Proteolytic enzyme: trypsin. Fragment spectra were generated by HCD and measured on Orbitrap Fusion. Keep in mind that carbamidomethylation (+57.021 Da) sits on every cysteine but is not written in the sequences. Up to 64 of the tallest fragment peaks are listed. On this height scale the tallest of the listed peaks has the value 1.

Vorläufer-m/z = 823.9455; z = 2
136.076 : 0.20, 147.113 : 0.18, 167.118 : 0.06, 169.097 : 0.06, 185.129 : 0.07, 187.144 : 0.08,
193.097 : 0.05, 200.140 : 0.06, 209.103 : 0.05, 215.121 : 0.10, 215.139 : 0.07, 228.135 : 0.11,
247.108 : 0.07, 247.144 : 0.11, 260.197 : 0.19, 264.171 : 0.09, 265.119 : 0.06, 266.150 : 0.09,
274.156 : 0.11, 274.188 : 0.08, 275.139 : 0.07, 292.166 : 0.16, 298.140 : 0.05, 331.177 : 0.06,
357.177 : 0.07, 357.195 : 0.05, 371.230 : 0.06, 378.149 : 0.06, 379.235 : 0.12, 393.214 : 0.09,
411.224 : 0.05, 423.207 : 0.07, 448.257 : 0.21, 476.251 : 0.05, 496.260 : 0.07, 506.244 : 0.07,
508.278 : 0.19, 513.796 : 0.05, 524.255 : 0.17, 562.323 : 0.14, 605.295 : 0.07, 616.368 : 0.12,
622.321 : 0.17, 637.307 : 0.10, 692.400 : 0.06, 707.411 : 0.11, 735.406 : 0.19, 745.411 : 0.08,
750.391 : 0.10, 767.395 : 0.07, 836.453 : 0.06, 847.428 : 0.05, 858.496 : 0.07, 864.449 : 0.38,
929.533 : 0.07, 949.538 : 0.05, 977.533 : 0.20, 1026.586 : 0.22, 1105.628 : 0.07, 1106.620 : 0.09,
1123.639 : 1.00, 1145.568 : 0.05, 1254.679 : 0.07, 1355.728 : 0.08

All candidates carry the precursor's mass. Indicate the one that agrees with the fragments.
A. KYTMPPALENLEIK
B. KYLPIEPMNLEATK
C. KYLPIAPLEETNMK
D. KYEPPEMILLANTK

Candidate A, KYTMPPALENLEIK.

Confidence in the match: high, 99%
Assigned peaks:
1123.639 y10
1026.586 y9
136.076 immonium Y
508.278 internal PPALE
260.197 y2
147.113 y1
524.255 b4
622.321 internal PPALEN
292.166 b2
562.323 y10++
379.235 internal PPAL
616.368 y5
228.135 internal NL
274.156 b2-H2O
393.214 b3
1106.620 y10-NH3
266.150 internal PPA
264.171 a2
745.411 y6
1355.728 y12
1254.679 y11
1105.628 y10-H2O
858.496 y7
247.108 internal YT-H2O
357.177 internal LEN
506.244 b4-H2O
185.129 internal AL
275.139 b2-NH3
496.260 a4
929.533 y8
200.140 internal NL-CO
371.230 y3-H2O
169.097 internal PA
265.119 internal YT
1145.568 b10
513.796 y9++
411.224 internal PALE